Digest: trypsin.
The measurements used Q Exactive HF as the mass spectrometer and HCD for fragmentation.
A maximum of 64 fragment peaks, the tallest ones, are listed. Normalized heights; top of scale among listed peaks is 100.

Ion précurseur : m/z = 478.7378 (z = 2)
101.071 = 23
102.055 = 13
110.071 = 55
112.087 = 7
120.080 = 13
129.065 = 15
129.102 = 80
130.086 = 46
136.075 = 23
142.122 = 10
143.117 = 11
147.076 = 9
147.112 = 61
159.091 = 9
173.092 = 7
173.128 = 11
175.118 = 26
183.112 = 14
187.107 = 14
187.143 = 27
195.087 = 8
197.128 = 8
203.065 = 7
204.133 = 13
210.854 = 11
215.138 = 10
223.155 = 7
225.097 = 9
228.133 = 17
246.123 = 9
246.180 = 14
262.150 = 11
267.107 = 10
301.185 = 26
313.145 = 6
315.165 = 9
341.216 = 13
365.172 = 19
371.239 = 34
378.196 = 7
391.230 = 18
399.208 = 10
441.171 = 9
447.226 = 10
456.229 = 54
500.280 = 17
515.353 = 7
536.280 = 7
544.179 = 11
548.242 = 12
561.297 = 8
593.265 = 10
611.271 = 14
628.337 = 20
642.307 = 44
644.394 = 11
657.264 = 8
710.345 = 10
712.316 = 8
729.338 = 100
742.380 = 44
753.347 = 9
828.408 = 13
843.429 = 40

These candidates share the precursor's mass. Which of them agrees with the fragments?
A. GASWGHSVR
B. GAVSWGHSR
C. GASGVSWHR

Candidate B.

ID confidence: almost certain
Assigned peaks:
mz,ion
101.071,a2
110.071,H immonium
112.087,R-NH3 immonium
129.065,b2
159.091,W immonium
175.118,y1
228.133,b3
262.150,y2
313.145,y5-NH3^2
315.165,b4
365.172,y6^2
399.208,y3
456.229,y4
642.307,y5
712.316,y6-NH3
729.338,y6
828.408,y7